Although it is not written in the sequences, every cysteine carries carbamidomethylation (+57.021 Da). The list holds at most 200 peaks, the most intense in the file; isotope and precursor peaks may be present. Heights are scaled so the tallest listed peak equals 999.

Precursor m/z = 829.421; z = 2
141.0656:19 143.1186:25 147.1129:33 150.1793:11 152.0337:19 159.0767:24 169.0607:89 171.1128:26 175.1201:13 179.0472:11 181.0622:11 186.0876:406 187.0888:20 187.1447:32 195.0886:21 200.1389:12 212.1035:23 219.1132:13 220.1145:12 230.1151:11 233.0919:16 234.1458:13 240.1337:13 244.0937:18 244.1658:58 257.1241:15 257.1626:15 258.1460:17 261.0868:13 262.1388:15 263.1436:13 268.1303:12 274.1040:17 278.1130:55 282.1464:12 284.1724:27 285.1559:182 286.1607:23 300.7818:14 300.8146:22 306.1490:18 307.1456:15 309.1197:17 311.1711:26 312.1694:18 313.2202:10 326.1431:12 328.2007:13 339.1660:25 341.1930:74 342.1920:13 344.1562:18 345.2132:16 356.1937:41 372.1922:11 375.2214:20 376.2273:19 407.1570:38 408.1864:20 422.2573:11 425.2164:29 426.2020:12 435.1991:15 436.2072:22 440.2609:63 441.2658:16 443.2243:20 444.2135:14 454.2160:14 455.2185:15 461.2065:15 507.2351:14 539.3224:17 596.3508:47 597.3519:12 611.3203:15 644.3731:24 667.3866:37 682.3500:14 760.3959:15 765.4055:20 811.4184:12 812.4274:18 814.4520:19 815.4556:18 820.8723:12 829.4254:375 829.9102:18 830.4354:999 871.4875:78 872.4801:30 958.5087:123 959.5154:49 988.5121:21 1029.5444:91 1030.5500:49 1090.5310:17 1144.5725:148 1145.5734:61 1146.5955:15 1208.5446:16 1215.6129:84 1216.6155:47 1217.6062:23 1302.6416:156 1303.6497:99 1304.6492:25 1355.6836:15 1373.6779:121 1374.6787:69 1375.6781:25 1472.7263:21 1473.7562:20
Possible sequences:
1. GQVASADASGFAGVVGHK [almost certain]
Mods: none | Calculated mass: 1656.8220 Da | Bond coverage: 16 of 17 | Protein match: Peroxisomal multifunctional enzyme type 2 (Hsd17b4, P97852) | Protein's organism: Rattus norvegicus | Neutral mass: 1656.827 Da | Peptide ends: one end was not made by the enzyme | Stretches of unproven order: G1-Q2
Fragment annotation: 186.0876 -> b2, 285.1559 -> b3, 1302.6416 -> y14, 1144.5725 -> y12, 958.5087 -> y10, 1373.6779 -> y15, 1303.6497 -> y14 iso1, 1029.5444 -> y11, 169.0607 -> b2-17, 1215.6129 -> y13, 871.4875 -> y9, 341.1930 -> y3, 1374.6787 -> y15 iso1, 440.2609 -> y4, 1145.5734 -> y12 iso1, 959.5154 -> y10 iso1, 1030.5500 -> y11 iso1, 1216.6155 -> y13 iso1, 596.3508 -> y6, 356.1937 -> b4, 667.3866 -> y7, 147.1129 -> y1, 425.2164 -> b5-18, 284.1724 -> y2, 171.1128 -> internal VA, 1304.6492 -> y14 iso2, 143.1186 -> internal VA-28, 339.1660 -> b4-17, 1375.6781 -> y15 iso2, 159.0767 -> internal AS, 286.1607 -> b3 iso1, 212.1035 -> internal ASA-18, 195.0886 -> internal GH, 187.0888 -> b2 iso1, 443.2243 -> b5, 814.4520 -> y8, 141.0656 -> internal AS-18, 815.4556 -> y8 iso1, 539.3224 -> y5, 274.1040 -> internal SAD, 258.1460 -> internal VAS, 441.2658 -> y4 iso1, 1355.6836 -> y15-18, 257.1626 -> a3, 219.1132 -> internal FA, 240.1337 -> internal VAS-18, 597.3519 -> y6 iso1, 268.1303 -> b3-17, 426.2020 -> b5-17, 230.1151 -> internal ASA

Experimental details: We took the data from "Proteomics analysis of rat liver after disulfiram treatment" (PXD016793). Source species: Rattus norvegicus. Sample details: strain: Sprague-Dawley; material: liver; treatment: none (standard diet alone); dose: 0 mg/kg body weight; medium: standard diet; time: 12 weeks. For digestion, trypsin was used. Instrument used: Q Exactive. Fragmentation used: HCD.